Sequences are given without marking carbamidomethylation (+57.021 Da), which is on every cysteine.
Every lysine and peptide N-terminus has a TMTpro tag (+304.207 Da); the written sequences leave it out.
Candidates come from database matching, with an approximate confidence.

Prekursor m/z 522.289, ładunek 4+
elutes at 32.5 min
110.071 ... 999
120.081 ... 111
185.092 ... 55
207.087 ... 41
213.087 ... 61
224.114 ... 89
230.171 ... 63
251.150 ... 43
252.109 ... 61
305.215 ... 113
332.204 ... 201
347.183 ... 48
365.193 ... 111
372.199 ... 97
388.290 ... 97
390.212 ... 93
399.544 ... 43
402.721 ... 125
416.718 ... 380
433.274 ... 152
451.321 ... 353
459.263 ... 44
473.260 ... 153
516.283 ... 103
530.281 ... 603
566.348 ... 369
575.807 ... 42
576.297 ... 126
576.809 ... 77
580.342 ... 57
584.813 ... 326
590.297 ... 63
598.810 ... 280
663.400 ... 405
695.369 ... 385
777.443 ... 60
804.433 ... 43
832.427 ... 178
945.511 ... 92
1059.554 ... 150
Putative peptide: QFDHLNHLNPDK [99%]
Modifications: only the fixed ones; Molecular formula: C81[13C]14H146N22[15N]4O26; Bonds covered: 11 of 11; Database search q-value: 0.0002; Protein: Nucleobindin-2 (NUCB2, P80303); Species: Homo sapiens; Stretches of unproven order: none
Peaks accounted for: {"110.071": "imm. H", "120.081": "imm. F", "185.092": "int(PD-CO)", "213.087": "int(PD)", "224.114": "int(NH-CO)", "251.150": "int(HL)", "252.109": "int(NH)", "305.215": "cleaved tag", "332.204": "y3 2+", "365.193": "int(HLN)", "399.544": "b7 3+", "416.718": "b4 2+", "433.274": "b1", "451.321": "y1", "473.260": "b5 2+", "530.281": "b6 2+", "566.348": "y2", "580.342": "b2", "590.297": "b7-NH3 2+", "598.810": "b7 2+", "663.400": "y3", "695.369": "b3", "777.443": "y4", "804.433": "a4", "832.427": "b4", "945.511": "b5", "1059.554": "b6"}

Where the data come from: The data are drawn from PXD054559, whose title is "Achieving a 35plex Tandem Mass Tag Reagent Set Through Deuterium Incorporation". The material is from Homo sapiens. Sample conditions: material: cells. Cleaved with trypsin. The experiment used HCD for fragmentation.